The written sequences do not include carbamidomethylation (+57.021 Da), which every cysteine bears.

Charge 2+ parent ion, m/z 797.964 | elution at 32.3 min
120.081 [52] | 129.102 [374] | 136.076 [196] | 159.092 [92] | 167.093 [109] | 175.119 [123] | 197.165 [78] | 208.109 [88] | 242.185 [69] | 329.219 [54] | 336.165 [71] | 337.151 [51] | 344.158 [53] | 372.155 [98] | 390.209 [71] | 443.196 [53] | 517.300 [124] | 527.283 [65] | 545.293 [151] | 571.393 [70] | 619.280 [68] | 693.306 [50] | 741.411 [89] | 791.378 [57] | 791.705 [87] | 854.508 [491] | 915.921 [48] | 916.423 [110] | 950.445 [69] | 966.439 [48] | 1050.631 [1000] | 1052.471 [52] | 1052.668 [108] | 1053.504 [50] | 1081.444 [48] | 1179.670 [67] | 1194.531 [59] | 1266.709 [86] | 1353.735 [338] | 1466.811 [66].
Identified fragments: 175.119 = y1+; 571.393 = y5+; 854.508 = y8+; 1050.631 = y10+; 1179.670 = y11+; 1266.709 = y12+; 1353.735 = y13+; 1466.811 = y14+; 242.185 = b2+; 329.219 = b3+; 545.293 = b5+; 741.411 = b7+; 517.300 = y10-NH3++; 527.283 = b5-H2O+
Call: KISSEPVPGEIIAVR, 0.99
Intensity explained: 55%
Backbone bonds with an ion: 8 of 14

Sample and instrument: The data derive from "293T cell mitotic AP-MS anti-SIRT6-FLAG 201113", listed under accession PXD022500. Source species: Homo sapiens. The sample: strain: HEK293T; material: cells; treatment: paclitaxel (mitotic arrest); time: mitosis; medium: DMEM with 10% fetal bovine serum; extract: anti-FLAG immunoprecipitation, in-gel digest. The sample was digested using trypsin. Which instrument and fragmentation? Q Exactive HF and HCD.